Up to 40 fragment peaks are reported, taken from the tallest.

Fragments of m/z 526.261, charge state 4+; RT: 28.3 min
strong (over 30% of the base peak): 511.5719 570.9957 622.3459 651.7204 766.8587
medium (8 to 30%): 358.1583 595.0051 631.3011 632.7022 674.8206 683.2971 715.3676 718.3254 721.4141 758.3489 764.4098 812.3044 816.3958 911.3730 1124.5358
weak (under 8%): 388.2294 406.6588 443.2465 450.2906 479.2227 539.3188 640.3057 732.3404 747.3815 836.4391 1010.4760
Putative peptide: LEDIVPSSHNC[+71.0371]DVPHVNR (confidence 90%)
Formula: C88H140N28O30S; Calculated monoisotopic mass: 2101.0011 Da; Explained intensity: 59%; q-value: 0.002; Observed mass: 2101.015 Da; Residues the ladder does not order: L1-D3, P14-H15, V16-R18
What each peak is: 358.16 -> b3+, 388.23 -> y3+, 479.22 -> y12+++, 511.57 -> y13+++, 622.35 -> y5+, 631.30 -> y10++, 674.82 -> y11++, 718.33 -> y12++, 721.41 -> y6+, 732.34 -> b13-NH3++, 758.35 -> y13-NH3++, 766.86 -> y13++, 816.40 -> y14++, 836.44 -> y7+, 1010.48 -> y8+, 1124.54 -> y9+

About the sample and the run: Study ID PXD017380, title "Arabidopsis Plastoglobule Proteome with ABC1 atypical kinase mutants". Organism of origin: Arabidopsis thaliana. Conditions of this sample: strain: Col-0; time: 2.5 weeks growth; medium: soil, 16 hour photoperiod. The enzyme used for digestion was trypsin. The instrument in this experiment was Q Exactive.